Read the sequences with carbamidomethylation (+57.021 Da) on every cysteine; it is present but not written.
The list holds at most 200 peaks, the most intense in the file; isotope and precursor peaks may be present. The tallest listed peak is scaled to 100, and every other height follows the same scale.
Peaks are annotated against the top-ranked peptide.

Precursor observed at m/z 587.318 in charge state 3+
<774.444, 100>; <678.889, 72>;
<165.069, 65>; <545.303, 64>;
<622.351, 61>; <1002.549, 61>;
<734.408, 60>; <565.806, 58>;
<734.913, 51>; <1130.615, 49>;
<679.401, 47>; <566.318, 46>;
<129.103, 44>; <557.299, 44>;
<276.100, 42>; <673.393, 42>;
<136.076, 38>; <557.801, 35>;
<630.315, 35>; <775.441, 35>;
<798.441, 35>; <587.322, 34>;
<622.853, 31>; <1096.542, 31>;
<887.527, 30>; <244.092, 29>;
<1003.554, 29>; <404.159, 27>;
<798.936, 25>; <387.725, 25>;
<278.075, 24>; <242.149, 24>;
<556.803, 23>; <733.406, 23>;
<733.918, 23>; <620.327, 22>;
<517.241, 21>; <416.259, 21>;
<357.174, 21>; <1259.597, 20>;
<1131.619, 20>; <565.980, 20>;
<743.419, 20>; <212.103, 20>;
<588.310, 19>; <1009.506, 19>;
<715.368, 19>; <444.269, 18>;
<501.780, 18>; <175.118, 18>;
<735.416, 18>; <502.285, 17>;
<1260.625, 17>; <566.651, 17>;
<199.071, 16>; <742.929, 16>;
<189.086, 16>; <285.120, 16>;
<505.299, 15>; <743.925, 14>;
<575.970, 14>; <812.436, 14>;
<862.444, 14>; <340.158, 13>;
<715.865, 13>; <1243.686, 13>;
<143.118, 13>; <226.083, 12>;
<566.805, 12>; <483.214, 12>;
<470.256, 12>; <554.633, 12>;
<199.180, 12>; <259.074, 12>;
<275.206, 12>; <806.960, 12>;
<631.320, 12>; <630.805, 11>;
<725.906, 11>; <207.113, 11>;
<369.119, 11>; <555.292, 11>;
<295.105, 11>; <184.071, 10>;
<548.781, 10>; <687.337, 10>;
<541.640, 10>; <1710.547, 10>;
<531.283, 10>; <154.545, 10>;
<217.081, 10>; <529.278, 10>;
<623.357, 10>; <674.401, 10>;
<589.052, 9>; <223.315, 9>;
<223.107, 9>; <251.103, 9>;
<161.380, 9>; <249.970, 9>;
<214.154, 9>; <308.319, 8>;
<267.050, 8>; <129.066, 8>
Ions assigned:
- 175.118: y1
- 212.103: b2-CH4SO
- 214.154: QL-CO internal
- 242.149: QL internal
- 244.092: QD internal
- 259.074: b2-NH3
- 276.100: b2
- 340.158: b3-CH4SO
- 357.174: IQD internal
- 387.725: y6^2
- 404.159: b3
- 416.259: y3
- 444.269: y7^2
- 470.256: LIQD internal
- 501.780: y8^2
- 502.285: y8^2 iso1
- 517.241: b4
- 545.303: y4
- 556.803: y9-H2O^2
- 557.299: y9-NH3^2
- 557.801: y9-NH3^2 iso1
- 565.806: y9^2
- 565.980: prec-CH4SO^3
- 622.351: y10^2
- 622.853: y10^2 iso1
- 623.357: y10^2 iso2
- 630.315: b5
- 631.320: b5 iso1
- 673.393: y5
- 674.401: y5 iso1
- 678.889: y11^2
- 733.918: y12-H2O^2
- 734.408: y12-NH3^2
- 734.913: y12-NH3^2 iso1
- 735.416: y12-NH3^2 iso2
- 742.929: y12^2
- 774.444: y6
- 775.441: y6 iso1
- 798.441: y13-NH3^2
- 798.936: y13-NH3^2 iso1
- 806.960: y13^2
- 887.527: y7
- 1002.549: y8
- 1003.554: y8 iso1
- 1130.615: y9
- 1131.619: y9 iso1
- 1243.686: y10
ID: M(ox)QQLIQDITKEQLR - almost certain, 99%
Modified residues: oxidation on M1
Chemical formula: C74H130N22O25S
Calculated mass: 1758.9298 Da
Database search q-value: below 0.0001
Protein: Large ribosomal subunit protein bL19 (rplS, A0ABM5LW99)
Organism: Bacillus atrophaeus
Observed mass: 1758.932 Da
Another precursor seems to contribute: GGSEGIYSFELDTEKK, 3+, precursor 587.28. Ions: y2 275.206, y4 505.299, y6 733.406, y7 862.444, y9 1096.542

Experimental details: The sample comes from Bacillus atrophaeus ATCC 9372. The sample: strain: ATCC 9372; material: spores; extract: SDS-PAGE single band, trypsin digest. Proteolysis: trypsin. Instrument = Q Exactive HF.